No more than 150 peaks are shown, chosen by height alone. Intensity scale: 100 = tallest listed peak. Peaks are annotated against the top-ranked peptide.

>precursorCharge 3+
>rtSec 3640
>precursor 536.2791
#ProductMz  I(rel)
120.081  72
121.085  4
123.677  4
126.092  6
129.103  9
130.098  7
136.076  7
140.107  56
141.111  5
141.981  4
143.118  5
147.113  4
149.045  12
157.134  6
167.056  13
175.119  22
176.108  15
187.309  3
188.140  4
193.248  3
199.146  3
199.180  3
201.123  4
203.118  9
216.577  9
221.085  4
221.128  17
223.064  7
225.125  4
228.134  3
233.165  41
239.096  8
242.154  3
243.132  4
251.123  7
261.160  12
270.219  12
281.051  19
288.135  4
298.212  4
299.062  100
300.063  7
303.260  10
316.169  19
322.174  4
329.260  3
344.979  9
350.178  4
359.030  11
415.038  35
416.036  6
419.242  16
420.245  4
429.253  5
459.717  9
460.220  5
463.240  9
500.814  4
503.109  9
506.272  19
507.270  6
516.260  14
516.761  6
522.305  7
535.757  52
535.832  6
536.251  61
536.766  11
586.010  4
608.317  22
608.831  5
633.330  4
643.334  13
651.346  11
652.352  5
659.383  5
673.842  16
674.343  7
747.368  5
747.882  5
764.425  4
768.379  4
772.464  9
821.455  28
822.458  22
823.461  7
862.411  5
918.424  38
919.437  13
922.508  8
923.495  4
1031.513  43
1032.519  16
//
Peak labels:
m/z 175.119: y1
m/z 419.242: y3
m/z 506.272: y4
m/z 643.334: y5
m/z 322.174: y5^2
m/z 918.424: y8
m/z 459.717: y8^2
m/z 1031.513: y9
m/z 516.260: y9^2
m/z 608.317: y10^2
m/z 673.842: y11^2
m/z 747.368: y12^2
m/z 261.160: b2
m/z 233.165: a2
m/z 429.253: internal-MK[+56.0262]L
m/z 463.240: internal-FMK[+56.0262]
m/z 120.081: imm(F)
m/z 121.085: imm(F) iso1
m/z 420.245: y3 iso1
m/z 460.220: y8^2 iso1
m/z 507.270: y4 iso1
m/z 516.761: y9^2 iso1
m/z 674.343: y11^2 iso1
m/z 1032.519: y9 iso1
Likeliest peptide: LFMK[+56.0262]LGSMHSPFR [probable]
Theoretical neutral mass: 1605.8160 Da | Precursor error: -0.3 ppm | Matched intensity: 34% | Cleavages seen: 9 of 12 | Precursor neutral mass: 1605.815 Da | Order not shown by the fragments: G6-M8, P11-F12

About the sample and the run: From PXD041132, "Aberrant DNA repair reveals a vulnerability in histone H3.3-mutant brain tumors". The sample was prepared from Homo sapiens. Sample conditions: strain: U2OS; material: cells (histone gel bands from total extract). Digestion protease: trypsin. The instrument was Q Exactive HF, and the fragmentation method was HCD.